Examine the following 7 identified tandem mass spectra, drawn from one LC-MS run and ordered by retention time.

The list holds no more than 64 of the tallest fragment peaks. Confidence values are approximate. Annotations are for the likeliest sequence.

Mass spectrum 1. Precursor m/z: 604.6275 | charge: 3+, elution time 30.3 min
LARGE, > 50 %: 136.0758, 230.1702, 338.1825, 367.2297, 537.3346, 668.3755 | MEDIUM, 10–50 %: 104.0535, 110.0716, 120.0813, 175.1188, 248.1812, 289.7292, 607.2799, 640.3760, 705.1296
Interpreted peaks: y1 +R 175.1188; y2 +Y 338.1825; y5 +GPD 607.2799; b1 +(tmt)-H 367.2297; b3 +IG 537.3346; b4 +M 668.3755; a4 640.3760; M immonium 104.0535; H immonium 110.0716; Y immonium 136.0758; whole tag 230.1702
Best hit: (tmt)-HIGMVYSGMGPDYR
Assignment confidence: 90%
PTMs: a TMT 6/10/11-plex tag on the N-terminus | Chemical formula: C77[13C]4H123N20[15N]O22S2 | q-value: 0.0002

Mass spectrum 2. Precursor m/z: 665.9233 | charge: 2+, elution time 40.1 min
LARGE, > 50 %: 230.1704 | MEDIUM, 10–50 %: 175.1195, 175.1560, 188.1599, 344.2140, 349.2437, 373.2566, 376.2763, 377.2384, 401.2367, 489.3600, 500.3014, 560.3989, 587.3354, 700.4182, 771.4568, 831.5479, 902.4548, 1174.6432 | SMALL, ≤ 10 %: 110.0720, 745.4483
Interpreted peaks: y1 +K(tmt) 376.2763; y2 +L 489.3600; y3 +A 560.3989; y6 +SLA 831.5479; b1 +(tmt)-N 344.2140; b2 +G 401.2367; b3 +V 500.3014; b4 +S 587.3354; b5 +L 700.4182; b6 +A 771.4568; whole tag 230.1704
Best hit: (tmt)-NGVSLAALK(tmt)
Assignment confidence: 99%
PTMs: a TMT 6/10/11-plex tag on the N-terminus and a TMT 6/10/11-plex tag on K9 | Chemical formula: C54[13C]8H109N13[15N]2O16 | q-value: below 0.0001

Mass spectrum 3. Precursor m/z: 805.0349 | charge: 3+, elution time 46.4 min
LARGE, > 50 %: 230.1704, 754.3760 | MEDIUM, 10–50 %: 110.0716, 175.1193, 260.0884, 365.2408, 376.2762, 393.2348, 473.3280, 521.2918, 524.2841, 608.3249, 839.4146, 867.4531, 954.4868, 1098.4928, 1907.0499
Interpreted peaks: y1 +R 175.1193; y4 +YVS 524.2841; y6 +TE 754.3760; y7 +L 867.4531; y8 +S 954.4868; b1 +(tmt)-Y 393.2348; b2 +Q 521.2918; b3 +S 608.3249; a1 365.2408; SGD internal 260.0884; whole tag 230.1704
Best hit: (tmt)-YQSSQSGDEM(ox)TSLTEYVSR
Assignment confidence: 90%
PTMs: a TMT 6/10/11-plex tag on the N-terminus and oxidation on M10 | Chemical formula: C97[13C]4H158N25[15N]O40S | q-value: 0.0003 | Species: Danio rerio

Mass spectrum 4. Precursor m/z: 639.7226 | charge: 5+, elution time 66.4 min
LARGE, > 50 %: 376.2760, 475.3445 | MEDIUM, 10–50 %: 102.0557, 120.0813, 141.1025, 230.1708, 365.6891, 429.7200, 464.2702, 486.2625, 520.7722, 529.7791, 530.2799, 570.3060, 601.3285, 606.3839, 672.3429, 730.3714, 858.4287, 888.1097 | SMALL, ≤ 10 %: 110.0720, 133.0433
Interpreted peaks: y1 +K(tmt) 376.2760; y2 +V 475.3445; y3 +M 606.3839; b2 +(tmt)-AY 464.2702; b3 +H 601.3285; b4 +E 730.3714; b4++ 365.6891; b5 +Q 858.4287; b5++ 429.7200; b6++ +L 486.2625; b7++ +S 529.7791; b10++ +VAD 672.3429; b7-H2O++ 520.7722; b8-H2O++ 570.3060; E immonium 102.0557; H immonium 110.0720; F immonium 120.0813; C(cam) immonium 133.0433; whole tag 230.1708
Best hit: (tmt)-AYHEQLSVADITNAC(cam)FEPANQMVK(tmt)
Assignment confidence: 90%
PTMs: a TMT 6/10/11-plex tag on the N-terminus, carbamidomethylation on C15 and a TMT 6/10/11-plex tag on K24 | Chemical formula: C134[13C]8H222N34[15N]2O43S2 | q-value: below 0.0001 | Species: Danio rerio

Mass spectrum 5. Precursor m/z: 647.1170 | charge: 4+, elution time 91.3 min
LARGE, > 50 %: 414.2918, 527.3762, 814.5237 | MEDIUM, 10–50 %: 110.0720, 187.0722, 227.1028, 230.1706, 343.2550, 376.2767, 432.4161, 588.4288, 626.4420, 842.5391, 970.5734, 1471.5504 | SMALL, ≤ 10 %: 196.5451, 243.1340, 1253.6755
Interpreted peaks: y1 +K(tmt) 376.2767; y3 +LV 588.4288; y5 +PE 814.5237; b1 +(tmt)-L 343.2550; b2 +A 414.2918; b3 +L 527.3762; b4 +V 626.4420; b8 970.5734; GE internal 187.0722; PE internal 227.1028; EI internal 243.1340; H immonium 110.0720; whole tag 230.1706
Best hit: (tmt)-LALVTGGEITSTFDHPELVK(tmt)
Assignment confidence: 90%
PTMs: a TMT 6/10/11-plex tag on the N-terminus and a TMT 6/10/11-plex tag on K20 | Chemical formula: C112[13C]8H195N25[15N]2O35 | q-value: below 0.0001 | Species: Danio rerio

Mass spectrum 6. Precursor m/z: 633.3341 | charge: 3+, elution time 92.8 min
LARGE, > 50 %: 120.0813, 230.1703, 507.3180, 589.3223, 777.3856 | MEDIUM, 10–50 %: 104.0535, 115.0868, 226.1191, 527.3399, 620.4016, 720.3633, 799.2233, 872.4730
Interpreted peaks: y2 +MK(tmt) 507.3180; y3 +I 620.4016; b3 +(tmt)-MLD 589.3223; b4 +M 720.3633; b5 +G 777.3856; PQ internal 226.1191; M immonium 104.0535; F immonium 120.0813; whole tag 230.1703
Best hit: (tmt)-MLDMGFEPQIMK(tmt)
Assignment confidence: 90%
PTMs: a TMT 6/10/11-plex tag on the N-terminus and a TMT 6/10/11-plex tag on K12 | Chemical formula: C79[13C]8H142N16[15N]2O22S3 | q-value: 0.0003 | Species: Danio rerio

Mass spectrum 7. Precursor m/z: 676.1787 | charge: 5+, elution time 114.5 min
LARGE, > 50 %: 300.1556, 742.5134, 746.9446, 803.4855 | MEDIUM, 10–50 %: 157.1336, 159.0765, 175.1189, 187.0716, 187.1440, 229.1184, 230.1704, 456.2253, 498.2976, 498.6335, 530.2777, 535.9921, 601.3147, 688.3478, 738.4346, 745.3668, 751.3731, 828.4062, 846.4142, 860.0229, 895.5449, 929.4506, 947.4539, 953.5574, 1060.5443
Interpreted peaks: y1 +R 175.1189; y4 +K(tmt)PL 742.5134; y11++ 746.9446; y11+++ 498.2976; y12++ +L 803.4855; y12+++ 535.9921; y13++ +I 860.0229; y14++ +A 895.5449; b3 +(tmt)-EGN 530.2777; b4 +A 601.3147; b5 +S 688.3478; b6 +G 745.3668; b7 +T 846.4142; b8 +T 947.4539; b9 +L 1060.5443; y11-NH3++ 738.4346; b7-H2O 828.4062; b8-H2O 929.4506; AS internal 159.0765; DA internal 187.0716; LD internal 229.1184; LDA internal 300.1556; whole tag 230.1704; y11+++ iso1 498.6335
Best hit: (tmt)-EGNASGTTLLDALDAILPPSRPTDK(tmt)PLR
Assignment confidence: 90%
PTMs: a TMT 6/10/11-plex tag on the N-terminus and a TMT 6/10/11-plex tag on K25 | Chemical formula: C142[13C]8H252N38[15N]2O47 | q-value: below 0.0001 | Species: Danio rerio

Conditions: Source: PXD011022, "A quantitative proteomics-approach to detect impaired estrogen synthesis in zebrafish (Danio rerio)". The sample material stems from Danio rerio. Experimental condition: material: testis; time: 21 days exposure. Digested with trypsin. Data acquired on Q Exactive.